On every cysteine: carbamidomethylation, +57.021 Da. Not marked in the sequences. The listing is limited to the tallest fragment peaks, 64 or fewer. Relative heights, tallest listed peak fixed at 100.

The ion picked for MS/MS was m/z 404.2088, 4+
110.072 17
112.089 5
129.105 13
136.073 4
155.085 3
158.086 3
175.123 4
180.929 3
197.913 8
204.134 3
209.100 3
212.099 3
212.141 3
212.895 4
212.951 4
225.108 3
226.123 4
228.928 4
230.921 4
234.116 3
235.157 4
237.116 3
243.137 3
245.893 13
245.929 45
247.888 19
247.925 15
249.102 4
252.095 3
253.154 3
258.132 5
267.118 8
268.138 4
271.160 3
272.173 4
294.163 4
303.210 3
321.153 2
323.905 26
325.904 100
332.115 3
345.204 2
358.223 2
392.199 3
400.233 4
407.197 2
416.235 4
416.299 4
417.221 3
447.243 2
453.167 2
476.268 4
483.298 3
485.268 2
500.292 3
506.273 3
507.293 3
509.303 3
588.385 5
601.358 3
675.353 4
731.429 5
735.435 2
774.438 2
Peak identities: y(2) +PR = 272.17, y(6) = 735.44, y(8)²⁺ +PH = 485.27, imm H = 110.07
Putative peptide: ASSQSPSPHVQHVPR, probability 60%
Precursor neutral mass: 1612.806 Da

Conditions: Material from Mus musculus was analysed. Experimental condition: material: testis; genotype: PRSS37-EGFP knock-in heterozygous; extract: anti-GFP immunoprecipitation. The protein sample was treated with trypsin for digestion. MS instrument: TripleTOF 5600.